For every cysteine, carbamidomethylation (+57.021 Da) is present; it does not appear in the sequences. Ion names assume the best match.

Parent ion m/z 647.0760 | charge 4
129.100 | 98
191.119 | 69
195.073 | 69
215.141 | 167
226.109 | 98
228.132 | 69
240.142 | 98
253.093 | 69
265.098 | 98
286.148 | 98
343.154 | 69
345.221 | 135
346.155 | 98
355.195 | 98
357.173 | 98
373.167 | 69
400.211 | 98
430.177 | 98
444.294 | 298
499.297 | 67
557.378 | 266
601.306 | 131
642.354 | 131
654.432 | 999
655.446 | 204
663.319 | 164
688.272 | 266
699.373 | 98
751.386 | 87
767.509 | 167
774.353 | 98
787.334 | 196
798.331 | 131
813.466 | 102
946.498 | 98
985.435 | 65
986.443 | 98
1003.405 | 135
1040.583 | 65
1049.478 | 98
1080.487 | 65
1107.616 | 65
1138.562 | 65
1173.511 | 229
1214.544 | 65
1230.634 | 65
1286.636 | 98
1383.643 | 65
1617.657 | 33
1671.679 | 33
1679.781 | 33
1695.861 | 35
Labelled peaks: {"345.221": "y3+", "444.294": "y4+", "557.378": "y5+", "654.432": "y6+", "767.509": "y7+", "688.272": "b6+", "787.334": "b7+", "1003.405": "b9+", "1173.511": "b11+", "1383.643": "b13-H2O+", "253.093": "int HD"}
Candidates, best first:
1) NSFSHDVSELGLDGSSGELPLVGIR, 90%
PTMs: none; Elemental formula: C111H177N31O40; Calculated mass: 2584.2769 Da; Matched intensity: 43%; Backbone bonds with an ion: 9 of 24

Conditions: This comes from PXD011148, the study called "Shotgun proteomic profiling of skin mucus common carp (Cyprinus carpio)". This sample is of Cyprinus carpio origin. The study examines how common carp skin mucus proteins change after exposure to the ciliate parasite Ichthyophthirius multifiliis. Fish were exposed by cohabitation with naturally infected gourami, and their skin mucus was sampled at 1 and 9 days post-exposure, alongside non-exposed controls (3 fish per group). Sample details: material: skin mucus; treatment: non-exposed control; group: non-exposed control. Protease for the digest: trypsin. The instrument in this experiment was TripleTOF 5600.